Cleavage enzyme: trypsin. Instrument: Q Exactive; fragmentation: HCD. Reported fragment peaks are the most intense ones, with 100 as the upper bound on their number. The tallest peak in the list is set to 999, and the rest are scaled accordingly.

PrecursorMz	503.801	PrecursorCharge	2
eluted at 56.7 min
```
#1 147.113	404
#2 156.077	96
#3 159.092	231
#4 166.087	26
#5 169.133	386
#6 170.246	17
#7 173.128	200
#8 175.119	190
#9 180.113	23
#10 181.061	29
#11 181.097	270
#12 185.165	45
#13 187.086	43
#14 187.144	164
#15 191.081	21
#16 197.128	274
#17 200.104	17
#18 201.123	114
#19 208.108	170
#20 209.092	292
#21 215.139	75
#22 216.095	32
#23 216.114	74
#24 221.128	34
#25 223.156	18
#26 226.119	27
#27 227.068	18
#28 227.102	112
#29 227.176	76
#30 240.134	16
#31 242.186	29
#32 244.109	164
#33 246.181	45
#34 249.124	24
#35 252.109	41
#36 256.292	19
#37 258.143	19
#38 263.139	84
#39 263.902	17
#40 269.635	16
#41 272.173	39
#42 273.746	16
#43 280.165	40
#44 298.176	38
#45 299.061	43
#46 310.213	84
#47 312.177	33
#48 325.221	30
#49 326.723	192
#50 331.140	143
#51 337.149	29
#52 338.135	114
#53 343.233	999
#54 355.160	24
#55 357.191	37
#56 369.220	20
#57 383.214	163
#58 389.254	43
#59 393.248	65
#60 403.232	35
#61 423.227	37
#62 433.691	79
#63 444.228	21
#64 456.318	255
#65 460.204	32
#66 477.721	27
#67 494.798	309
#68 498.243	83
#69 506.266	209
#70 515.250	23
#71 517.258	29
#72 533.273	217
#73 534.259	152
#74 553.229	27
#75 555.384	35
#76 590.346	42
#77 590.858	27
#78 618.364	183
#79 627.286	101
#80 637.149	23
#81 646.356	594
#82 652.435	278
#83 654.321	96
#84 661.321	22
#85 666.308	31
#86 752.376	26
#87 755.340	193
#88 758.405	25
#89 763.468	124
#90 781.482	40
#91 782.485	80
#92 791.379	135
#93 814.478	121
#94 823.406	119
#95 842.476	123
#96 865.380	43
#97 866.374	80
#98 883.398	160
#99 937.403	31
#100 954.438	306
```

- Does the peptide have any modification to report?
  No, nothing to report.

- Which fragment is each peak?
  y1 +K = 147.113, y2 +V = 246.181, y3 +P = 343.233, y4 +I = 456.318, y5 +V = 555.384, y6 +P = 652.435, y6²⁺ = 326.723, y7 +E = 781.482, b2 +QP = 226.119, b3 +E = 355.160, y3-H2O = 325.221, y7-H2O = 763.468, b2-H2O = 208.108, b2-NH3 = 209.092, b3-H2O = 337.149, b3-NH3 = 338.135, b5-H2O = 533.273, b5-NH3 = 534.259, b6-H2O = 646.356, b8-H2O = 842.476, p-H2O²⁺ = 494.798, int PV-CO = 169.133, int PV = 197.128, int PE = 227.102, int PVI = 310.213

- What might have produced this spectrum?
  1. QPEPVIPVK, near certain

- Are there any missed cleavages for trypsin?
  None were missed.

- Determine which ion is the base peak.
  Peak m/z 343.233 -> y3: the last 3 residues (PVK), charge 1+.